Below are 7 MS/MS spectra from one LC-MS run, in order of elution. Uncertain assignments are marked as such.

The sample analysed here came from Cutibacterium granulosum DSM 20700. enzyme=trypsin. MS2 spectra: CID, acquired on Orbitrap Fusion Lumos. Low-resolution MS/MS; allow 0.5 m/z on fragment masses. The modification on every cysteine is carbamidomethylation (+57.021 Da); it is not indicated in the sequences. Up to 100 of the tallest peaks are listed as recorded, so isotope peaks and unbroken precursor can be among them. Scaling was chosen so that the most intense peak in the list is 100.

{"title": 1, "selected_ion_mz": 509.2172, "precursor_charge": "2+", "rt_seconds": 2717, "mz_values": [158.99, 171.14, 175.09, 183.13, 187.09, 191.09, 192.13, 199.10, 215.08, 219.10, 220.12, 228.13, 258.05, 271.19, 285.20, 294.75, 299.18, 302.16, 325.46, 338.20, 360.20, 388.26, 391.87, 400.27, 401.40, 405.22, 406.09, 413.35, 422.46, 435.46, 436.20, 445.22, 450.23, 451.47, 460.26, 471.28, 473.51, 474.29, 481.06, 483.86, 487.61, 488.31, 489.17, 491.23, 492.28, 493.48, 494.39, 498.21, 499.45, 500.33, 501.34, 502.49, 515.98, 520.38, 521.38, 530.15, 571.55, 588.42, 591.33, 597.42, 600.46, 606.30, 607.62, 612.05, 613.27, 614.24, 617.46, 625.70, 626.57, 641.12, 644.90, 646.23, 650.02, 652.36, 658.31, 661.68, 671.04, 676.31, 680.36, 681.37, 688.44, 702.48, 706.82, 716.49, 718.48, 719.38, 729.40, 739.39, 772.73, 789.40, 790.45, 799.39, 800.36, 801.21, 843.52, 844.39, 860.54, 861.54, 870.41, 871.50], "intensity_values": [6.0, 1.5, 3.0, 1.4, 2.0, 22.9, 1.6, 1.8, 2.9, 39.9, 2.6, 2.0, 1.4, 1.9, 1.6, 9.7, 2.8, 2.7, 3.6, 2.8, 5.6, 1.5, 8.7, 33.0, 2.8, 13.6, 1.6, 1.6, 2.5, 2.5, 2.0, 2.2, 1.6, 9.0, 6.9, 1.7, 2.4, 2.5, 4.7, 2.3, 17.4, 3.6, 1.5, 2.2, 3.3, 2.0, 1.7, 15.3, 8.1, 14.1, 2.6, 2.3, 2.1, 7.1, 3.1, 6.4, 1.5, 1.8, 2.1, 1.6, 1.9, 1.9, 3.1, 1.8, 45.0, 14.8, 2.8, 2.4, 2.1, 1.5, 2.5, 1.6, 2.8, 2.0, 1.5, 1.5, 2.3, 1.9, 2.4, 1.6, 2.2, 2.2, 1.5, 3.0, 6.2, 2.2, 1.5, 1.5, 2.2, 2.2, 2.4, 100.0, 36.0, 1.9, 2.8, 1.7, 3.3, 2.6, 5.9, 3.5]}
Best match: FAWDCYR (0.99)
PTMs: only the fixed ones
Share of listed intensity explained: 61%
Backbone bonds with an ion: 6 of 6
Assigned peaks: y5 (799.39), y4 (613.27), b2 (219.10), y5 iso1 (800.36), y5++ (400.27), a2 (191.09), y3 (498.21), y4 iso1 (614.24), parent-H2O++ (500.33), b3 (405.22), b4 (520.38), y6 (870.41), y6 iso1 (871.50), a4 (492.28), b4 iso1 (521.38), y1 (175.09), y2 (338.20), b5 (680.36), b3 iso1 (406.09)

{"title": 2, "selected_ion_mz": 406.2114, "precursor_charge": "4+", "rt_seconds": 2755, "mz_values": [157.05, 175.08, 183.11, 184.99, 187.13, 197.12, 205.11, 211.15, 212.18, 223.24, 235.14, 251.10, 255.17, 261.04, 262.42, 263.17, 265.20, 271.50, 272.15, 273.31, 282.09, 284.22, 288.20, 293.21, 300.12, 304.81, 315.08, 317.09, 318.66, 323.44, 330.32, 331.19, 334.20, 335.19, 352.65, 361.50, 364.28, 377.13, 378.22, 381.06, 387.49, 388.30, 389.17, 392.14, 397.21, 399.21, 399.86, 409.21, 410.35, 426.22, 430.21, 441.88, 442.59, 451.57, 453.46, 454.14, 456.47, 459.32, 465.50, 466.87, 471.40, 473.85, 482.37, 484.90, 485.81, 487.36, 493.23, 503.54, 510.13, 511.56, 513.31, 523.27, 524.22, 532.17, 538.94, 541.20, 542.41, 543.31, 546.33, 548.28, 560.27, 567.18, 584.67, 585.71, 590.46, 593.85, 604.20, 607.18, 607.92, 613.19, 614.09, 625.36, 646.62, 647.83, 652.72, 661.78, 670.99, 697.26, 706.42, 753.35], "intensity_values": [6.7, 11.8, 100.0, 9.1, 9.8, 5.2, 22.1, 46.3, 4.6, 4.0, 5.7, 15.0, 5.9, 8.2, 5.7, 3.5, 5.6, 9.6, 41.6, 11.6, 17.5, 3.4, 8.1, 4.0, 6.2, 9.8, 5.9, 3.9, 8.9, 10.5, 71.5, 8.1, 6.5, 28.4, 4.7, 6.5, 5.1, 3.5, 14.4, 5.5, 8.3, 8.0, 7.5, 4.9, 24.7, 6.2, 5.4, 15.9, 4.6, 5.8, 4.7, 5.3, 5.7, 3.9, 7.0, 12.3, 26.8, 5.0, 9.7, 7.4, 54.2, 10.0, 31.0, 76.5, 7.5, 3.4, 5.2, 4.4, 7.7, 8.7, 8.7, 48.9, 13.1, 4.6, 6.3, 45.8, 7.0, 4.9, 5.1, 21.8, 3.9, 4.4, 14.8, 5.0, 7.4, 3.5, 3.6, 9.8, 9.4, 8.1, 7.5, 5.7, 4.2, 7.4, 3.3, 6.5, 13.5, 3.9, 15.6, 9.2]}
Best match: LWGSPDVIHAHFSR (0.80)
Assigned peaks: b5-H2O (523.27), b5 or y9++ (541.20), a2 (272.15), y3++ (205.11), b2-H2O (282.09), y3 (409.21), b7++ (378.22), b5-H2O iso1 (524.22), y1 (175.08), b11++ (607.18), b2 (300.12), y4 (546.33), y3 iso1 (410.35)

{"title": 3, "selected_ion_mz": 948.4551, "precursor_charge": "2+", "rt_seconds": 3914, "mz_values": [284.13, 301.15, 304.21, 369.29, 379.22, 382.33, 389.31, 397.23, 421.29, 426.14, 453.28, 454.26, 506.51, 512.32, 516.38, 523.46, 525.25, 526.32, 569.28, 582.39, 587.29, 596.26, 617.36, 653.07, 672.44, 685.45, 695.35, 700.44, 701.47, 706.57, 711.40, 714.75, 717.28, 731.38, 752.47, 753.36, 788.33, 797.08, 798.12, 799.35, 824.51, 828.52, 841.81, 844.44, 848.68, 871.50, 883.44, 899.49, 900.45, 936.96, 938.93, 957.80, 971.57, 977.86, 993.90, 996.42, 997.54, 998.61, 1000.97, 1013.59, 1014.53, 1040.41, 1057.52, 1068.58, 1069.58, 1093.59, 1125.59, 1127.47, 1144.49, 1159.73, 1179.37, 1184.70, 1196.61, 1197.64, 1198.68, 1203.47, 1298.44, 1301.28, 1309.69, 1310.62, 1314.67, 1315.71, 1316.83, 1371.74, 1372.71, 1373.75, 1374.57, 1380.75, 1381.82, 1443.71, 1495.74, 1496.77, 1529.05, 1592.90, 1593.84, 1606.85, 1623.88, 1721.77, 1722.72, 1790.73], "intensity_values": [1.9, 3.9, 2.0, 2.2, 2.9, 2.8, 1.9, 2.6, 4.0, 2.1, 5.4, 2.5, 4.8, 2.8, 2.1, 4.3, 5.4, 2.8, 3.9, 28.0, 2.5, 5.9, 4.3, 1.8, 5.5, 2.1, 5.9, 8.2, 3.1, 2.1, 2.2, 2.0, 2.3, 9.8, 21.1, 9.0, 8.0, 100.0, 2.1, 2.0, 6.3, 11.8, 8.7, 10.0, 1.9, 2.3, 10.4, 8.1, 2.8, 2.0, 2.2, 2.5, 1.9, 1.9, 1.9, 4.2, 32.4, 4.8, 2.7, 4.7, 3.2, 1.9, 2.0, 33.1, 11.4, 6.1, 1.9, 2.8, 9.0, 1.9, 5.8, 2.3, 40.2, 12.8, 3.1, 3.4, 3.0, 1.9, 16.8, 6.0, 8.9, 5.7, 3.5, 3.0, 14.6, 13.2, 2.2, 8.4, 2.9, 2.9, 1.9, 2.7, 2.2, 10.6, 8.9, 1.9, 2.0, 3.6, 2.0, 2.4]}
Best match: FGVPDALQANMGIEYDR (0.99)
PTMs: none
Share of listed intensity explained: 68%
Backbone bonds with an ion: 13 of 16
Organism: Cutibacterium granulosum
Assigned peaks: y14++ (797.08), y10 (1196.61), y9 (1068.58), y8 (997.54), y4 (582.39), y6 (752.47), y11 (1309.69), y10 iso1 (1197.64), b8 (828.52), y9 iso1 (1069.58), y14 (1592.90), y7 (883.44), y6 iso1 (753.36), b11 (1144.49), y14 iso1 (1593.84), b13 (1314.67), y12 (1380.75), b7 (700.44), b9 (899.49), y11 iso1 (1310.62), y5 (695.35), b13 iso1 (1315.71), a7 (672.44), y3 (453.28), y8 iso1 (998.61), b10 (1013.59), b6-H2O (569.28), b16 (1721.77), b10 iso1 (1014.53), b7 iso1 (701.47), y12 iso1 (1381.82), b14 (1443.71), b9 iso1 (900.45), b6 (587.29), b12-NH3 (1184.70), a9 (871.50), b5 (516.38), b3 (304.21), b16 iso1 (1722.72), b15 (1606.85)

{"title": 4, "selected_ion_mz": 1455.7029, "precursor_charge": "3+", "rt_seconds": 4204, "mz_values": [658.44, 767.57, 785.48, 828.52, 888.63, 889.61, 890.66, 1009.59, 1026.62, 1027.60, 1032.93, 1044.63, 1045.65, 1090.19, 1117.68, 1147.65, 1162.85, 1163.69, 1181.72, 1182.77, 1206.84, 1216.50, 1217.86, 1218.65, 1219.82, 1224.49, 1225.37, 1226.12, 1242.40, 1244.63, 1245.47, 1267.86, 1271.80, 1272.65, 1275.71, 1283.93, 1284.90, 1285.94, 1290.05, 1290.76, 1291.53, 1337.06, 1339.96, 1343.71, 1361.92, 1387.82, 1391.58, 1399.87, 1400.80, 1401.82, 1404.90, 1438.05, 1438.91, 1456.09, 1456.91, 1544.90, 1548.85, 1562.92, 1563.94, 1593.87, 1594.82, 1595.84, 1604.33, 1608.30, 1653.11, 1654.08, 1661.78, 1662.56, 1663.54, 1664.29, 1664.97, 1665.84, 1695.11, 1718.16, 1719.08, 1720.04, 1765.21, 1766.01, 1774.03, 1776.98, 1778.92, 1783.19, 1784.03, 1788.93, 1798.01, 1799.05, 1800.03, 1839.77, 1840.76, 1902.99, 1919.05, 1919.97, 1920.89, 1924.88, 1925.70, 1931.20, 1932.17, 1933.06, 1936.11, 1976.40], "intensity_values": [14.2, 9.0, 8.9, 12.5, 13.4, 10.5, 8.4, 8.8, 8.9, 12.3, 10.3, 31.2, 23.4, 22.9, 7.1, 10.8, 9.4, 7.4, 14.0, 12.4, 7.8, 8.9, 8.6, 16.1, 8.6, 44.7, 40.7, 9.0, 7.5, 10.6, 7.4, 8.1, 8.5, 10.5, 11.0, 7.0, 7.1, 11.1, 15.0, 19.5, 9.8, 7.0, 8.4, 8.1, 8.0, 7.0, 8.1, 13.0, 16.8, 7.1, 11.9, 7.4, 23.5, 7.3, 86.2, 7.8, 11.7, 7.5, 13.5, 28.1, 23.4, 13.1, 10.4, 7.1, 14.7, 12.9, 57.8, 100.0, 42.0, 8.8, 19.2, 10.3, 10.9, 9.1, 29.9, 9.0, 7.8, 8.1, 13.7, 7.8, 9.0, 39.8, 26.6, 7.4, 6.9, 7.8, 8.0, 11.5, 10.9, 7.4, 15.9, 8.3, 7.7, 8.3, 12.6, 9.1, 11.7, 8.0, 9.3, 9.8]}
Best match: TTDVTGNIELPEGTEMVMPGDNTTMSVHLIHPVAMEEQLK (0.60)
Assigned peaks: y22++ (1224.49), y9 or b10 (1044.63), a14 (1400.80), b18 (1919.05), y23++ (1290.05), y10 (1181.72), y10 iso1 (1182.77), b10-NH3 or y9-NH3 (1027.60), y25++ (1404.90), y28+++ or y18++ (1032.93), y31++ (1718.16), b10-H2O or y9-H2O (1026.62), b8-NH3 (785.48), y35++ or b36++ (1924.88), b18 iso1 (1919.97), b26++ (1361.92), y13 (1544.90)

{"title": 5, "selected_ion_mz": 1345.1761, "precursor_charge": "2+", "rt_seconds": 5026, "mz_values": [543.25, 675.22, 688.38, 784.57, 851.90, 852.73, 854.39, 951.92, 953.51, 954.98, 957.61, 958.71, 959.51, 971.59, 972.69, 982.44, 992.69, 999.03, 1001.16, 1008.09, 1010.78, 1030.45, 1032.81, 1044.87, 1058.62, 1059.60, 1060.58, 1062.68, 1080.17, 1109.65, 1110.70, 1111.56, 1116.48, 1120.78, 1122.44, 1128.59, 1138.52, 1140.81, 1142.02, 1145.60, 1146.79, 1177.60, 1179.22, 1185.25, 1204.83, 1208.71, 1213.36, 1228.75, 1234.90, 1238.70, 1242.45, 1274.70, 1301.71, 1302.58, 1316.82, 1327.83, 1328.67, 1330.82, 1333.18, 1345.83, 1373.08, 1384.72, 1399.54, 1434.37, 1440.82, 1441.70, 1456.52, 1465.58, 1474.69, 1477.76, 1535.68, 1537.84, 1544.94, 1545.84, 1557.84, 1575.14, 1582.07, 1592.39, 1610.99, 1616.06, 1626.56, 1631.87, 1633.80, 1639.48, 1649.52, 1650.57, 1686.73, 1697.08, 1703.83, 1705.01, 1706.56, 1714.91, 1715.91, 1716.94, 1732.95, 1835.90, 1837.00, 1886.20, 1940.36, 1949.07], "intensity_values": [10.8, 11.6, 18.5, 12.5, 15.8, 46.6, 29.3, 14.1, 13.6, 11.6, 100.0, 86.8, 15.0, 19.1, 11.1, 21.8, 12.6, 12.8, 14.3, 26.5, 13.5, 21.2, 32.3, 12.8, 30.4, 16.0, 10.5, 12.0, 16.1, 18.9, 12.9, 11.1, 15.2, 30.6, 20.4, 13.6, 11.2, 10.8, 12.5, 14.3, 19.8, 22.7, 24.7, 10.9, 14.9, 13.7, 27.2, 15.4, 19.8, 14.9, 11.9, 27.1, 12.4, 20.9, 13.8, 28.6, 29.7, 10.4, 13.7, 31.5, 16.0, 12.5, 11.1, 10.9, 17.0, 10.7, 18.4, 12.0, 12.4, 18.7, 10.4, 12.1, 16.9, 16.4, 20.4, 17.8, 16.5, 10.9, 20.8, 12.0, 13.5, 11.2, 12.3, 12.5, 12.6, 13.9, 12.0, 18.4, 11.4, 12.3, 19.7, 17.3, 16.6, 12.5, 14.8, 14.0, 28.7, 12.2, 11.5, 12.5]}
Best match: VLADGDVAIMMVEAESTPATWDLVR (0.90)
PTMs: none
Share of listed intensity explained: 26%
Backbone bonds with an ion: 11 of 24
Organism: Cutibacterium granulosum
Assigned peaks: y8 (957.61), y15++ (852.73), y9 (1058.62), y12-NH3 (1328.67), b9 (854.39), y11 (1274.70), y5 (688.38), b17-H2O (1714.91), b17-H2O iso1 (1715.91), y9 iso1 (1059.60), b11 (1116.48), b17 (1732.95), y10 (1145.60), y16 (1835.90), y10-NH3 (1128.59), y18++ (1010.78), y17 (1949.07), y13 (1474.69), b16 (1631.87), a6 (543.25)

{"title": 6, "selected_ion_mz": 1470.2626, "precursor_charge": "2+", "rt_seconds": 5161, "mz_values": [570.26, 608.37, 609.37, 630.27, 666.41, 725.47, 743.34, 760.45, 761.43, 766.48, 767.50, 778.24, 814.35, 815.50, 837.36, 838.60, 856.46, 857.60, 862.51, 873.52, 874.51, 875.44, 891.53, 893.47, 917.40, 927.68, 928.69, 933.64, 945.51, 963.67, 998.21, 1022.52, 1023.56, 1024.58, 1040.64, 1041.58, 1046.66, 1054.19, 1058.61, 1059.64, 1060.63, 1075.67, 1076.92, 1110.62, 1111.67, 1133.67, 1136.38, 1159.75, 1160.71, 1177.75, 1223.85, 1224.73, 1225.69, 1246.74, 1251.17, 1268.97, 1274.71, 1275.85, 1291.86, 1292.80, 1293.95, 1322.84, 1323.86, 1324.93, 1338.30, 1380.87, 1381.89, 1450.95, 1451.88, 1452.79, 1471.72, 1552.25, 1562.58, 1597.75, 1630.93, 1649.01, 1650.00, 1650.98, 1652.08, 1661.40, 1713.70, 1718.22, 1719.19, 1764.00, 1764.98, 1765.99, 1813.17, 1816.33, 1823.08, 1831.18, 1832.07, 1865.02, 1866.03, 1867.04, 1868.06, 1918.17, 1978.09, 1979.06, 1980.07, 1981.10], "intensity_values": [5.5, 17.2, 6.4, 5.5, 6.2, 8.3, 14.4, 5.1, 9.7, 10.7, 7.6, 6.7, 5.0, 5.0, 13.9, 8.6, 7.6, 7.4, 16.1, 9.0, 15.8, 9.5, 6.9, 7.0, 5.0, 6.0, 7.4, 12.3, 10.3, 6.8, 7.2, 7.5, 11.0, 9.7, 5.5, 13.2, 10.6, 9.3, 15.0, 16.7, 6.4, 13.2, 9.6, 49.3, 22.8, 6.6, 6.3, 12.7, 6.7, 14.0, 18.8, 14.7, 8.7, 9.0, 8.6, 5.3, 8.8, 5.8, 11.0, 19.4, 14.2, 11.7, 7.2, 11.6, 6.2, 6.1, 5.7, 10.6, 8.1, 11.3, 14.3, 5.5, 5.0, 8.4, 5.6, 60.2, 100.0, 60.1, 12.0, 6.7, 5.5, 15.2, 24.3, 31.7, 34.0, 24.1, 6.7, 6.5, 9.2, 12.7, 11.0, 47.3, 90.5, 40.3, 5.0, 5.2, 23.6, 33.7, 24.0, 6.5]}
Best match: STFNNTIIAITDPTGAVISWASAGTVGFK (0.99)
PTMs: none
Share of listed intensity explained: 39%
Backbone bonds with an ion: 12 of 28
Organism: Cutibacterium granulosum
Assigned peaks: y17 (1649.01), y11 (1110.62), y19 (1865.02), y18 iso1 (1764.98), y20 iso1 (1979.06), y18 (1764.00), y20 (1978.09), y11 iso1 (1111.67), y12 (1223.85), y6 (608.37), b8-NH3 (874.51), b10-NH3 (1058.61), y12 iso1 (1224.73), b10 (1075.67), b11-NH3 (1159.75), y13 (1322.84), b12 (1291.86), y10 (1023.56), y8 (766.48), y15 (1450.95), b9-NH3 (945.51), b7-NH3 (761.43), b8-NH3 iso1 (875.44), b8-H2O (873.52), b12-NH3 (1274.71), y15 iso1 (1451.88), y13 iso1 (1323.86), b8 (891.53), b11-NH3 iso1 (1160.71), y6 iso1 (609.37), b12-NH3 iso1 (1275.85), y17-H2O (1630.93), b7-H2O (760.45)

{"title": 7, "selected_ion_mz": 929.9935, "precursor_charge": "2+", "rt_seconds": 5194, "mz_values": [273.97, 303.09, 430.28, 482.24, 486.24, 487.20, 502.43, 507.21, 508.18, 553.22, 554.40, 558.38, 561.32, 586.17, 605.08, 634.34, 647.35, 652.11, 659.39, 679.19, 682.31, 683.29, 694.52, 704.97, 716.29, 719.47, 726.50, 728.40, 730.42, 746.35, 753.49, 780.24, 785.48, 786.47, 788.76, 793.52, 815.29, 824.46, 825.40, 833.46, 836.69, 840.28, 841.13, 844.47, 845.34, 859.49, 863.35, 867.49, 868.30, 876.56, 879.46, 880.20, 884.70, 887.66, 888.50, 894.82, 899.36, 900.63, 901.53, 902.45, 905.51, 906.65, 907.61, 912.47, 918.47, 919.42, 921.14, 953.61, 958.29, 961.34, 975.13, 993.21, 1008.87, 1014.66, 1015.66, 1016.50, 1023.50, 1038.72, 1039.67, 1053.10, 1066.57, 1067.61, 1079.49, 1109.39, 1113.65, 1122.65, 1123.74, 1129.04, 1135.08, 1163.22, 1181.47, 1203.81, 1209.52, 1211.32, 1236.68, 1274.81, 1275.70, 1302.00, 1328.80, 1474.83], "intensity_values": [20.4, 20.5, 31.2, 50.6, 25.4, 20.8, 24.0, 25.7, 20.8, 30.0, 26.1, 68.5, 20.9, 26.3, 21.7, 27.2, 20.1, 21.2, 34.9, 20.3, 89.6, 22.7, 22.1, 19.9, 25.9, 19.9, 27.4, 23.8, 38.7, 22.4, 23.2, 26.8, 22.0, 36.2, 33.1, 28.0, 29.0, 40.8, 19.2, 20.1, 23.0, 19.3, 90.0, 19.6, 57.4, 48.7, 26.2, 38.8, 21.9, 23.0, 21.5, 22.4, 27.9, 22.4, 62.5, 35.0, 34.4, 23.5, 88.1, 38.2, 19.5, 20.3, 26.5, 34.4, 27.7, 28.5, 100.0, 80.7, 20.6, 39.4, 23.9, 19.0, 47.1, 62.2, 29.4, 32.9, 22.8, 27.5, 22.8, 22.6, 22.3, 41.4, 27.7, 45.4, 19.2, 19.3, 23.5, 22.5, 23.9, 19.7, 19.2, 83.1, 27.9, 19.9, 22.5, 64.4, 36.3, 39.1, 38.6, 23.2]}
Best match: TMEADVVVIGGGATGAGVVR (0.99)
PTMs: none
Share of listed intensity explained: 21%
Backbone bonds with an ion: 10 of 19
Assigned peaks: parent-H2O++ (921.14), y11 (901.53), y6 (558.38), y12 (1014.66), b8 (845.34), y8 (730.42), y11 iso1 (902.45), y7 (659.39), y4 (430.28), y12 iso1 (1015.66), b7-H2O (728.40), b7 (746.35), y19++ (879.46), b6 (647.35), y10 (844.47), y13 (1113.65)